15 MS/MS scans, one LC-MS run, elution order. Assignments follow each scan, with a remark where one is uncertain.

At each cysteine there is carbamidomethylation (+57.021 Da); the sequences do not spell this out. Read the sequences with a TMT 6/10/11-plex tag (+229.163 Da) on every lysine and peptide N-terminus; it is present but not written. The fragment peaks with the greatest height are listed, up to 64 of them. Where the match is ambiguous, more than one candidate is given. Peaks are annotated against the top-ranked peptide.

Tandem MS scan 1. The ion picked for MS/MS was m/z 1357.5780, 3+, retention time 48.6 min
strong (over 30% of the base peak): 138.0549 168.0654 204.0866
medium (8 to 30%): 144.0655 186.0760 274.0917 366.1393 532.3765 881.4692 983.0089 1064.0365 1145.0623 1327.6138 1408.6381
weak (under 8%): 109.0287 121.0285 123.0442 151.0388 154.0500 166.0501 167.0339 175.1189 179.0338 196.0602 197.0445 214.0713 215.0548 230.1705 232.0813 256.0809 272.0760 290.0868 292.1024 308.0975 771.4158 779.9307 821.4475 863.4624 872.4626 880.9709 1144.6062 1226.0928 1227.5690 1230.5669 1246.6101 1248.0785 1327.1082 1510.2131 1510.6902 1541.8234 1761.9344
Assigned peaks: 175.1189 y_1 +R, 532.3765 y_2 +K, 1144.6062 y_7, 138.0549 oxonium HexNAc fragment, 144.0655 oxonium HexNAc fragment, 168.0654 oxonium HexNAc-2H2O, 186.0760 oxonium HexNAc-H2O, 204.0866 oxonium HexNAc, 274.0917 oxonium NeuAc-H2O, 290.0868 oxonium NeuGc-H2O, 292.1024 oxonium NeuAc, 308.0975 oxonium NeuGc, 366.1393 oxonium HexHexNAc, 779.9307 Y0++, 881.4692 Y1++, 983.0089 Y2++, 1064.0365 Y3++, 1145.0623 Y4++, 1226.0928 Y5++, 1761.9344 Y1, 230.1705 whole tag
Candidate: N(+2511.86)ATQHMDKR
Assignment confidence: 0.90
Competing matches: -
Protein match: Hemopexin (HPX, Q3SZV7) | Precursor neutral mass: 4069.712 Da | Order taken from the database: N1-A2, T3-D7

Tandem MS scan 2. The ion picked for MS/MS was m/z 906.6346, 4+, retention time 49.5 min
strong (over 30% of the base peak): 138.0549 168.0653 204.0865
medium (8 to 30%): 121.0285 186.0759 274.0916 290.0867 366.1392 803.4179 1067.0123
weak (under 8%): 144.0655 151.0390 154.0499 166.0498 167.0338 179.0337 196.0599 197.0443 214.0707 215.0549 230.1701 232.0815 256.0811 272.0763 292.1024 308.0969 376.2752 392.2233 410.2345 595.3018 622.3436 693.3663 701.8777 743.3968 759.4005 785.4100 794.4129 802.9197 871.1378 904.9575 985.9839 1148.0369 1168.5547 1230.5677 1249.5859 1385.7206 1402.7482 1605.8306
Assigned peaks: 376.2752 y_1 +K, 622.3436 y_3 +MD, 759.4005 y_4 +H, 138.0549 oxonium HexNAc fragment, 144.0655 oxonium HexNAc fragment, 168.0653 oxonium HexNAc-2H2O, 186.0759 oxonium HexNAc-H2O, 204.0865 oxonium HexNAc, 274.0916 oxonium NeuAc-H2O, 290.0867 oxonium NeuGc-H2O, 292.1024 oxonium NeuAc, 308.0969 oxonium NeuGc, 366.1392 oxonium HexHexNAc, 701.8777 Y0++, 803.4179 Y1++, 904.9575 Y2++, 985.9839 Y3++, 1067.0123 Y4++, 1148.0369 Y5++, 1402.7482 Y0, 1605.8306 Y1, 230.1701 whole tag
Candidate: N(+2220.77)ATQHMDK
Assignment confidence: 0.90
Competing matches: -
Protein match: Hemopexin (HPX, Q3SZV7) | Precursor neutral mass: 3622.509 Da | Order taken from the database: N1-Q4, M6-D7

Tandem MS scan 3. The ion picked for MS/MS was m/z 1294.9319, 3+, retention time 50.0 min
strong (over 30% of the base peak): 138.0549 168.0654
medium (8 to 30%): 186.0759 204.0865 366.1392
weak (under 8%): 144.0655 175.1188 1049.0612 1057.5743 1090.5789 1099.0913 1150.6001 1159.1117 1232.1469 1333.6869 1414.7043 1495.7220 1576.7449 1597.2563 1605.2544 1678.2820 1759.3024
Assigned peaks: none
Candidate: unknown
Precursor neutral mass: 3881.774 Da

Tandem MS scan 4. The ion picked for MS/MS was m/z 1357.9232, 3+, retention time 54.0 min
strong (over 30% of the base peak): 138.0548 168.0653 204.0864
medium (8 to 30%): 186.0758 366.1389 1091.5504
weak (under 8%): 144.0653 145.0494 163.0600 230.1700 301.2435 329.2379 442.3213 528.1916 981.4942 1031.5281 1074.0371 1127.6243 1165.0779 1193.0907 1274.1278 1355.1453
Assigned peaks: 329.2379 b_1 +V, 442.3213 b_2 +I, 1127.6243 b_8, 301.2435 a_1, 138.0548 oxonium HexNAc fragment, 144.0653 oxonium HexNAc fragment, 168.0653 oxonium HexNAc-2H2O, 186.0758 oxonium HexNAc-H2O, 204.0864 oxonium HexNAc, 366.1389 oxonium HexHexNAc, 528.1916 oxonium Hex2HexNAc, 1091.5504 Y1++, 1193.0907 Y2++, 1274.1278 Y3++, 1355.1453 Y4++, 230.1700 whole tag
Candidate: VITNQENVYQNNTGR plus an N-glycan near 2093 Da; its composition is open
Assignment confidence: 0.90
Competing matches: -
Precursor neutral mass: 4070.748 Da

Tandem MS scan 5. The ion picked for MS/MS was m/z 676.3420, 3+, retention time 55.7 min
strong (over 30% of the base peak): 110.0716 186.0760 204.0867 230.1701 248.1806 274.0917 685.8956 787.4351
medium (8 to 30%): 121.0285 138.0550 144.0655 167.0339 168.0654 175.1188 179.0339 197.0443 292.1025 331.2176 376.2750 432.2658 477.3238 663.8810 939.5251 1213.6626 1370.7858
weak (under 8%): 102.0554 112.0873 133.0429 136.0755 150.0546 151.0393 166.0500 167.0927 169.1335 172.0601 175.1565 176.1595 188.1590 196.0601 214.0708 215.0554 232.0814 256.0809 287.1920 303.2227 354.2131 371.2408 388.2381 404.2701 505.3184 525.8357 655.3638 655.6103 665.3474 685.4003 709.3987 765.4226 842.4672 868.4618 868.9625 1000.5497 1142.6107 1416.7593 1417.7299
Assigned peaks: 175.1188 y_1 +R, 371.2408 y_3 +PV, 842.4672 y_8, 939.5251 y_9 +P, 331.2176 b_1 +T, 432.2658 b_2 +T, 1000.5497 b_8, 354.2131 y_3-NH3, 303.2227 a_1, 404.2701 a_2, 138.0550 oxonium HexNAc fragment, 144.0655 oxonium HexNAc fragment, 168.0654 oxonium HexNAc-2H2O, 186.0760 oxonium HexNAc-H2O, 204.0867 oxonium HexNAc, 274.0917 oxonium NeuAc-H2O, 292.1025 oxonium NeuAc, 685.8956 Y0++, 787.4351 Y1++, 1370.7858 Y0, 112.0873 immonium R-NH3, 230.1701 whole tag
Candidate: TTPPTTATPVR plus O-linked sugar of composition HexNAc1Hex1NeuAc1 (+656.228 Da), site not determined
Assignment confidence: 0.90
Competing matches: -
Precursor neutral mass: 2026.004 Da

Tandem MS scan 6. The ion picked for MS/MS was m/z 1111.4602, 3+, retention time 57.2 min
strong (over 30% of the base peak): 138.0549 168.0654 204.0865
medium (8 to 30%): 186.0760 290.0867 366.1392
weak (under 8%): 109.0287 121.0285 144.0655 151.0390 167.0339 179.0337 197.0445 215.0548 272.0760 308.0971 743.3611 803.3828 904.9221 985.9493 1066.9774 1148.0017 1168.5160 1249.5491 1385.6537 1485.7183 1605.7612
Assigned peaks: none
Candidate: unknown
Precursor neutral mass: 3331.359 Da

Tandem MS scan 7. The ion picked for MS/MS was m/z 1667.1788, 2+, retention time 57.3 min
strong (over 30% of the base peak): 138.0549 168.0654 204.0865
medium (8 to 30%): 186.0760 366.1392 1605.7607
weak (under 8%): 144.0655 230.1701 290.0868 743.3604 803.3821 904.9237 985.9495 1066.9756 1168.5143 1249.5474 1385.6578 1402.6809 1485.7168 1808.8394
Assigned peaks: none
Candidate: none found
Precursor neutral mass: 3332.343 Da

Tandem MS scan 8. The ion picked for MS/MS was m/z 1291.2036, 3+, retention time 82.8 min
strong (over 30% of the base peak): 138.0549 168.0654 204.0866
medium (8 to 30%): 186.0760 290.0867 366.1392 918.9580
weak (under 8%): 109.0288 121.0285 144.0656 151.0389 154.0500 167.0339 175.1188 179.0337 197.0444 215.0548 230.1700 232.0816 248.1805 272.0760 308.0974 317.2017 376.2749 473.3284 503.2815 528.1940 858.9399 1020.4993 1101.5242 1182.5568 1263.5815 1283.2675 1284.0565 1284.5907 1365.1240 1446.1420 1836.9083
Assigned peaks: 175.1188 y_1 +R, 317.2017 b_1 +S, 503.2815 b_2 +W, 1101.5242 b_8, 138.0549 oxonium HexNAc fragment, 144.0656 oxonium HexNAc fragment, 168.0654 oxonium HexNAc-2H2O, 186.0760 oxonium HexNAc-H2O, 204.0866 oxonium HexNAc, 290.0867 oxonium NeuGc-H2O, 308.0974 oxonium NeuGc, 366.1392 oxonium HexHexNAc, 528.1940 oxonium Hex2HexNAc, 918.9580 Y1++, 1020.4993 Y2++, 1182.5568 Y4++, 1263.5815 Y5++, 1836.9083 Y1, 230.1700 whole tag
Candidate: SWPAVGN(+2236.76)CSSAIR isolated at M+1
Assignment confidence: 0.90
Competing matches: -
Protein match: Hemopexin (HPX, Q3SZV7) | Precursor neutral mass: 3870.589 Da (M+1 peak) | Order taken from the database: P3-C8, S9-I12

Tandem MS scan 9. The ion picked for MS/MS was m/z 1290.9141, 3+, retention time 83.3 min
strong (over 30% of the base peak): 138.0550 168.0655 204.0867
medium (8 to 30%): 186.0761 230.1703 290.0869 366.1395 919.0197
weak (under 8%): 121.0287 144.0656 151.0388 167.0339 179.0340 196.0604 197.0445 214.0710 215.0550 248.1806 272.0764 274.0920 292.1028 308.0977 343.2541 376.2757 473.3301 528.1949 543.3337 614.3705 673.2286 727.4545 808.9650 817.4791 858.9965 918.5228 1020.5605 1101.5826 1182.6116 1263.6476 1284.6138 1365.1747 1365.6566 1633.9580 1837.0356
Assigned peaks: 376.2757 y_1 +K, 343.2541 b_1 +L, 543.3337 b_3 +AE, 614.3705 b_4 +A, 727.4545 b_5 +L, 138.0550 oxonium HexNAc fragment, 144.0656 oxonium HexNAc fragment, 168.0655 oxonium HexNAc-2H2O, 186.0761 oxonium HexNAc-H2O, 204.0867 oxonium HexNAc, 290.0869 oxonium NeuGc-H2O, 308.0977 oxonium NeuGc, 366.1395 oxonium HexHexNAc, 528.1949 oxonium Hex2HexNAc, 817.4791 Y0++, 919.0197 Y1++, 1020.5605 Y2++, 1101.5826 Y3++, 1182.6116 Y4++, 1263.6476 Y5++, 1633.9580 Y0, 1837.0356 Y1, 230.1703 whole tag
Candidate: LAEALTTSQNK, glycosylated (about 2237 Da of glycan, composition uncertain)
Assignment confidence: 0.90
Competing matches: -
Precursor neutral mass: 3869.720 Da

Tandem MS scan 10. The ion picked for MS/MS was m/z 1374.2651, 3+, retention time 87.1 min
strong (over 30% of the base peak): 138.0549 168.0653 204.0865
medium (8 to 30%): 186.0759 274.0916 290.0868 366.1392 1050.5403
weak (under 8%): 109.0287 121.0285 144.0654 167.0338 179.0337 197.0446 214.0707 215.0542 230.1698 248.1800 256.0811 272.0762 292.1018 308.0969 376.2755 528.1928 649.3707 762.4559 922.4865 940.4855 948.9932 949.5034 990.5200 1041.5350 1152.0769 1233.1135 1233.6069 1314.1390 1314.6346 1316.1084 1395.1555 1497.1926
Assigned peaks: 376.2755 y_1 +K, 649.3707 y_4 +GSE, 762.4559 y_5 +I, 922.4865 y_6 +C, 138.0549 oxonium HexNAc fragment, 144.0654 oxonium HexNAc fragment, 168.0653 oxonium HexNAc-2H2O, 186.0759 oxonium HexNAc-H2O, 204.0865 oxonium HexNAc, 366.1392 oxonium HexHexNAc, 528.1928 oxonium Hex2HexNAc, 948.9932 Y0++, 1050.5403 Y1++, 1152.0769 Y2++, 1233.1135 Y3++, 1314.1390 Y4++, 1395.1555 Y5++, 230.1698 whole tag, 949.5034 Y0++ 13C, 1233.6069 Y3++ 13C, 1314.6346 Y4++ 13C
Candidate: NSSLCALCIGSEK plus an N-glycan near 2223 Da; its composition is open, taking the precursor as the M+1 isotope peak
Assignment confidence: 0.90
Competing matches: -
Precursor neutral mass: 4119.773 Da

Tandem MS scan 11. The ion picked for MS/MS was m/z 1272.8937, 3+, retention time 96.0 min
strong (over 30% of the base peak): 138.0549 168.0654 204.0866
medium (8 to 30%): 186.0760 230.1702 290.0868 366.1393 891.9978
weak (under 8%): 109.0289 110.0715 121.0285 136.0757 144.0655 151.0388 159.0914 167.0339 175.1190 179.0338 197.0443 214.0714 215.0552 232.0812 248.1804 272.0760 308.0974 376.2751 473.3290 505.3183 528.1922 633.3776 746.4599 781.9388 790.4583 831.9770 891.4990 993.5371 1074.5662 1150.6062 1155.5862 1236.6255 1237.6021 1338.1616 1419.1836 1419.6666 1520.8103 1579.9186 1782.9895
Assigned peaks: 376.2751 y_1 +K, 505.3183 y_2 +E, 633.3776 y_3 +Q, 746.4599 y_4 +I, 138.0549 oxonium HexNAc fragment, 144.0655 oxonium HexNAc fragment, 168.0654 oxonium HexNAc-2H2O, 186.0760 oxonium HexNAc-H2O, 204.0866 oxonium HexNAc, 290.0868 oxonium NeuGc-H2O, 308.0974 oxonium NeuGc, 366.1393 oxonium HexHexNAc, 528.1922 oxonium Hex2HexNAc, 790.4583 Y0++, 891.9978 Y1++, 993.5371 Y2++, 1074.5662 Y3++, 1155.5862 Y4++, 1236.6255 Y5++, 1579.9186 Y0, 1782.9895 Y1, 230.1702 whole tag
Candidate: FN(+2236.76)LTEIQEK
Assignment confidence: 0.90
Competing matches: -
Precursor neutral mass: 3815.659 Da | Order taken from the database: F1-E5

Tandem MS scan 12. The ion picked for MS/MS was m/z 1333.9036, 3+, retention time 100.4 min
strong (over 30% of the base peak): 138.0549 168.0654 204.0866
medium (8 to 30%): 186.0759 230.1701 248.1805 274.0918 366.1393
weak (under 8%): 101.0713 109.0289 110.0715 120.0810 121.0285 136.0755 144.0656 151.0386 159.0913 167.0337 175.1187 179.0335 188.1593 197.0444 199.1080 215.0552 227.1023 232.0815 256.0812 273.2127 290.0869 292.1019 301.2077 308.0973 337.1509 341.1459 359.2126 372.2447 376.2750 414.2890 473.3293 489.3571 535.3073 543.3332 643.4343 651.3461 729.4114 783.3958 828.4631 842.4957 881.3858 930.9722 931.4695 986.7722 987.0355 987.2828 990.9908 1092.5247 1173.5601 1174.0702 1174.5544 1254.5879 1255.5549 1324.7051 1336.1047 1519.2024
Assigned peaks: 175.1187 y_1 +R, 651.3461 y_5, 301.2077 b_1 +A, 372.2447 b_2 +A, 535.3073 b_3 +Y, 273.2127 a_1, 138.0549 oxonium HexNAc fragment, 144.0656 oxonium HexNAc fragment, 168.0654 oxonium HexNAc-2H2O, 186.0759 oxonium HexNAc-H2O, 204.0866 oxonium HexNAc, 274.0918 oxonium NeuAc-H2O, 292.1019 oxonium NeuAc, 366.1393 oxonium HexHexNAc, 990.9908 Y1++, 1092.5247 Y2++, 1173.5601 Y3++, 1254.5879 Y4++, 120.0810 immonium F, 136.0755 immonium Y, 230.1701 whole tag, 1174.0702 Y3++ 13C
Candidate: AAYYNLSDEISFR plus an N-glycan near 2222 Da; its composition is open
Assignment confidence: 0.90
Competing matches: -
Precursor neutral mass: 3998.689 Da

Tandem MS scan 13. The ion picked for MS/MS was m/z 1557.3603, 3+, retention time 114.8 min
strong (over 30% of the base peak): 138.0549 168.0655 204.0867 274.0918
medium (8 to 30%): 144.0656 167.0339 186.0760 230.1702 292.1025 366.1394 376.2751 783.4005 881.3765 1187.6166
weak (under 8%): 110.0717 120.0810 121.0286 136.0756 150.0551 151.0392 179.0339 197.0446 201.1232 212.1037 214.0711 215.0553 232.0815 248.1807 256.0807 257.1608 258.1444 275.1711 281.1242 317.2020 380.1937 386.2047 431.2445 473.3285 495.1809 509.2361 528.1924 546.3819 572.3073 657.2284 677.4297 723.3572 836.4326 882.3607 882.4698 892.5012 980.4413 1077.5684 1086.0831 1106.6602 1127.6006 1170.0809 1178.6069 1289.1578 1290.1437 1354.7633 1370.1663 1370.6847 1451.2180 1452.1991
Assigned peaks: 376.2751 y_1 +K, 546.3819 y_3 +GI, 677.4297 y_4 +M, 892.5012 y_6 +SQ, 317.2020 b_1 +S, 431.2445 b_2 +N, 723.3572 b_4 +YE, 836.4326 b_5 +L, 138.0549 oxonium HexNAc fragment, 144.0656 oxonium HexNAc fragment, 168.0655 oxonium HexNAc-2H2O, 186.0760 oxonium HexNAc-H2O, 204.0867 oxonium HexNAc, 366.1394 oxonium HexHexNAc, 528.1924 oxonium Hex2HexNAc, 1086.0831 Y0++, 1187.6166 Y1++, 1289.1578 Y2++, 1370.1663 Y3++, 1451.2180 Y4++, 201.1232 internal LS, 136.0756 immonium Y, 230.1702 whole tag
Candidate: SNYELNDTLSQMGIK plus an N-glycan near 2499 Da; its composition is open
Assignment confidence: 0.90
Competing matches: -
Precursor neutral mass: 4669.059 Da

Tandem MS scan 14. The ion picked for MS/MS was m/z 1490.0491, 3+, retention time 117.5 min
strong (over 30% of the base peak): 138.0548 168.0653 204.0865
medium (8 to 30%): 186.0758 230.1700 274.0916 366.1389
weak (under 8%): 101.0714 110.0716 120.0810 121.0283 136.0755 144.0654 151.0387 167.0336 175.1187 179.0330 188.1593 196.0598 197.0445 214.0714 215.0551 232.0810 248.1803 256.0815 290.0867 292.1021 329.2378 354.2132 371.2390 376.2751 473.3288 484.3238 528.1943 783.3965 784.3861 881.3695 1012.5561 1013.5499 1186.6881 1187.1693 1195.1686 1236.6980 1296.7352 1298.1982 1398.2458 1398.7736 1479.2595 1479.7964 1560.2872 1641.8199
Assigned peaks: 175.1187 y_1 +R, 371.2390 y_3 +PV, 484.3238 y_4 +I, 329.2378 b_1 +V, 354.2132 y_3-NH3, 138.0548 oxonium HexNAc fragment, 144.0654 oxonium HexNAc fragment, 168.0653 oxonium HexNAc-2H2O, 186.0758 oxonium HexNAc-H2O, 204.0865 oxonium HexNAc, 366.1389 oxonium HexHexNAc, 528.1943 oxonium Hex2HexNAc, 1195.1686 Y0++, 1296.7352 Y1++, 1398.2458 Y2++, 1479.2595 Y3++, 1560.2872 Y4++, 101.0714 immonium Q, 120.0810 immonium F, 230.1700 whole tag
Candidate: VTNETLTLTFTVLQDIPVR with an N-glycan of about 2077 Da, composition not settled, taking the precursor as the M+2 isotope peak
Assignment confidence: 0.90
Competing matches: -
Precursor neutral mass: 4467.125 Da

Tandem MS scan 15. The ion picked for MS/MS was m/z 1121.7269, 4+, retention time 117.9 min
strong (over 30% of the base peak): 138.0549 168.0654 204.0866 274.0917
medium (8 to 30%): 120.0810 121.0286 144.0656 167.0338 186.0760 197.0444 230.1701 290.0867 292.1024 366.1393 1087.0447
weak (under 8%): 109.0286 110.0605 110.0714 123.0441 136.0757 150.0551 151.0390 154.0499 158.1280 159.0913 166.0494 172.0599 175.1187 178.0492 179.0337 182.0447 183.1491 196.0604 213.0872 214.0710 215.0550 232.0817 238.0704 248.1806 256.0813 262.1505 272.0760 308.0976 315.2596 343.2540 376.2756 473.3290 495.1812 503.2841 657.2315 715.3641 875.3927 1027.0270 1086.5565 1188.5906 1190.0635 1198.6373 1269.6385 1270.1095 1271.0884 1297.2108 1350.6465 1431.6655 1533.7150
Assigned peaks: 175.1187 y_1 +R, 262.1505 y_2 +S, 343.2540 b_1 +L, 503.2841 b_2 +C, 715.3641 b_4 +PD, 875.3927 b_5 +C, 315.2596 a_1, 138.0549 oxonium HexNAc fragment, 144.0656 oxonium HexNAc fragment, 168.0654 oxonium HexNAc-2H2O, 186.0760 oxonium HexNAc-H2O, 204.0866 oxonium HexNAc, 274.0917 oxonium NeuAc-H2O, 290.0867 oxonium NeuGc-H2O, 292.1024 oxonium NeuAc, 308.0976 oxonium NeuGc, 366.1393 oxonium HexHexNAc, 657.2315 oxonium HexHexNAcNeuAc, 1087.0447 Y1++, 1188.5906 Y2++, 1350.6465 Y4++, 1431.6655 Y5++, 213.0872 internal PD, 230.1701 whole tag
Candidate: LCPDCPLLAPLN(+2511.86)DSR isolated at M+2
Assignment confidence: 0.90
Competing matches: -
Protein match: Alpha-2-HS-glycoprotein (AHSG, P12763) | Precursor neutral mass: 4482.878 Da (M+2 peak) | Order taken from the database: P3-D4, P6-D13

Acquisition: Species sampled: Bos taurus. Naturally occurring bovine mastitis was studied by quantifying milk and serum proteome changes in healthy cows, cows with subclinical mastitis and cows with clinical mastitis. Samples from individual cows were TMT sixplex labelled together with a pooled internal standard and analysed by shotgun LC-MS/MS; these runs are the serum sets. Sample conditions: material: serum. Cleaved with trypsin. MS/MS acquired on Q Exactive.